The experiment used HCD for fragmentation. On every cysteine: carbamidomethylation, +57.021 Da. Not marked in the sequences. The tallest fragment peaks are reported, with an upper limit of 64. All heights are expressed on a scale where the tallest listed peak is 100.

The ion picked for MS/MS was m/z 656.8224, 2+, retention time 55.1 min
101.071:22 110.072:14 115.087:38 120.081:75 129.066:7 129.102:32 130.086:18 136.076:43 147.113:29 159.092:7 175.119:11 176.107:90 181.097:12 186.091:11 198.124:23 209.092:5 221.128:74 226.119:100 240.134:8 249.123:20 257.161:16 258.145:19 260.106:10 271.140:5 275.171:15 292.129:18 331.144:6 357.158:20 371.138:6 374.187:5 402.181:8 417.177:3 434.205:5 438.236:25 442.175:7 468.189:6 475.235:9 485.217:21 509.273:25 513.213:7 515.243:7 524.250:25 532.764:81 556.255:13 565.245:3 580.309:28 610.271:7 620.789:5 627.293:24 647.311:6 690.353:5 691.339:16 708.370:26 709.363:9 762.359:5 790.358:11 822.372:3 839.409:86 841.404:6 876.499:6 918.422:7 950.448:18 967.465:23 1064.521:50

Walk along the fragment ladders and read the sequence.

For precursor m/z 656.8224 and charge 2+: neutral mass 1311.630 Da.

The y series is read from the C-terminus and starts from water plus a proton (19.018):
y1 147.113: +128.095 = K
y2 275.171: +128.058 = Q
y3 438.236: +163.065 = Y
y4 509.273: +71.037 = A
y5 580.309: +71.036 = A
y6 708.370: +128.061 = Q
y7 839.409: +131.039 = M
y8 967.465: +128.056 = Q
y9 1064.521: +97.056 = P
Taking the last y ion from MH+ leaves 248.12 = a gap that fits F + T (order open)

Together the steps give (248.12 Da)PQMQAAYQK, with each open stretch written as its mass.

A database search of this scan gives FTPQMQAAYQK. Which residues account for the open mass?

The gap of 248.12 is FT, calculated 248.116.
The whole peptide comes to 1311.628 Da, against 1311.630 measured.

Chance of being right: 99%
Peak annotations:
| m/z | ion |
|---|---|
| 147.113 | y1 |
| 275.171 | y2 |
| 438.236 | y3 |
| 509.273 | y4 |
| 580.309 | y5 |
| 708.370 | y6 |
| 839.409 | y7 |
| 967.465 | y8 |
| 1064.521 | y9 |
| 532.764 | y9 2+ |
| 249.123 | b2 |
| 129.102 | y1-H2O |
| 130.086 | y1-NH3 |
| 257.161 | y2-H2O |
| 258.145 | y2-NH3 |
| 691.339 | y6-NH3 |
| 950.448 | y8-NH3 |
| 524.250 | y9-NH3 2+ |
| 221.128 | a2 |
| 198.124 | PQ-CO internal |
| 226.119 | PQ internal |
| 260.106 | QM internal |
| 271.140 | QAA internal |
| 292.129 | YQ internal |
| 331.144 | MQA internal |
| 357.158 | PQM internal |
| 402.181 | MQAA internal |
| 434.205 | QAAY internal |
| 485.217 | PQMQ internal |
| 556.255 | PQMQA internal |
| 627.293 | PQMQAA internal |
| 101.071 | Imm-Q |
| 120.081 | Imm-F |
| 136.076 | Imm-Y |